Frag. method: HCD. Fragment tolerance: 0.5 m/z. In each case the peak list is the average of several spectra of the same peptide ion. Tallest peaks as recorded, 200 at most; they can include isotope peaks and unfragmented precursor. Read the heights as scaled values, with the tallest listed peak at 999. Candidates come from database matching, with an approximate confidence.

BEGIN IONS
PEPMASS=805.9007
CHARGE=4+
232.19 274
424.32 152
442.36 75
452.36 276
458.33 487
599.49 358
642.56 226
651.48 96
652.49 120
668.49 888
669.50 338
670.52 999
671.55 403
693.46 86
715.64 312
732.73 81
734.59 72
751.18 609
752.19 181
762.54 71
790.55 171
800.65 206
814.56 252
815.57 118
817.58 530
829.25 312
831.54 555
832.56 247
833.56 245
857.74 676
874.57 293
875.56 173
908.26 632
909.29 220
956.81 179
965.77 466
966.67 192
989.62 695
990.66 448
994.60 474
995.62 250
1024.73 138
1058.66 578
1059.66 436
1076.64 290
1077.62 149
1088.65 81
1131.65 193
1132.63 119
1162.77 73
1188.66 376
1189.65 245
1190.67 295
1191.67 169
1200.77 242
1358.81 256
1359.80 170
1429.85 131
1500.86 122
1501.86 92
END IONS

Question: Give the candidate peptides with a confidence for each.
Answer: RPVVFAFGDSNTDTGGVAAGLGHYYPLPEGR
Reliability: secure

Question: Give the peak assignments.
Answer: 232.19 = y2, 458.33 = y4, 668.49 = y6, 831.54 = y7, 994.60 = y8, 1131.65 = y9, 1188.66 = y10, 1358.81 = y12, 1429.85 = y13, 715.64 = y13++, 1500.86 = y14, 751.18 = y14++, 800.65 = y15++, 829.25 = y16++, 857.74 = y17++, 908.26 = y18++, 965.77 = y19++, 452.36 = b4, 599.49 = b5, 670.52 = b6, 817.58 = b7, 874.57 = b8, 989.62 = b9, 1076.64 = b10, 1190.67 = b11, 814.56 = y7-NH3, 652.49 = b6-H2O, 1058.66 = b10-H2O, 1162.77 = a11, 651.48 = y6-NH3 or y11++, 669.50 = y6 13C, 671.55 = b6 13C, 815.57 = y7-NH3 13C, 832.56 = y7 13C, 875.56 = b8 13C, 990.66 = b9 13C, 995.62 = y8 13C, 1059.66 = b10-H2O 13C, 1077.62 = b10 13C, 1132.63 = y9 13C, 1189.65 = y10 13C, 1191.67 = b11 13C, 1359.80 = y12 13C, 1501.86 = y14 13C